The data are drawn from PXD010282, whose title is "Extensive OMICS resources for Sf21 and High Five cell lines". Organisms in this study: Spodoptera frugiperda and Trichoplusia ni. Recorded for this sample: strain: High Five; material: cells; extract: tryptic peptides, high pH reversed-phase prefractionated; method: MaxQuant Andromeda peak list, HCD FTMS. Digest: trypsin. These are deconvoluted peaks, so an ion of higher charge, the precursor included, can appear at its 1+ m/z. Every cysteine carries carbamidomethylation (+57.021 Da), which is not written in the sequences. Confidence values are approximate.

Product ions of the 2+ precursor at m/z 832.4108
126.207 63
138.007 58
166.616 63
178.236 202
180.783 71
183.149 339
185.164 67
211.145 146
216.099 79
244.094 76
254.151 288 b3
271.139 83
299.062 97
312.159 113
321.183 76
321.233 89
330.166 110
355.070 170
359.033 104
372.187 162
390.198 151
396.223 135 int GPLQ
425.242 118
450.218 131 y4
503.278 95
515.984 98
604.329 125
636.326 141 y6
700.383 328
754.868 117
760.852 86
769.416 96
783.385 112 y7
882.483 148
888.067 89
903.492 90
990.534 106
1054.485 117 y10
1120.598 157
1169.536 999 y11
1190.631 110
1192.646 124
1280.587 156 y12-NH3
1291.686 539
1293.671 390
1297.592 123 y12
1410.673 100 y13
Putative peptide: VGPLQN[+0.9840]GDVFSVESSK
Match confidence: 0.85
Close rivals: n/a
Modified residues: deamidation on N6; Formula: C72H114N18O27; Precursor error: -1.8 ppm; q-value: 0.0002; Species: Trichoplusia ni; Observed mass: 1662.807 Da; Residues whose order the peaks leave open: V1-P3, G7-V9, S11-V12, E13-K16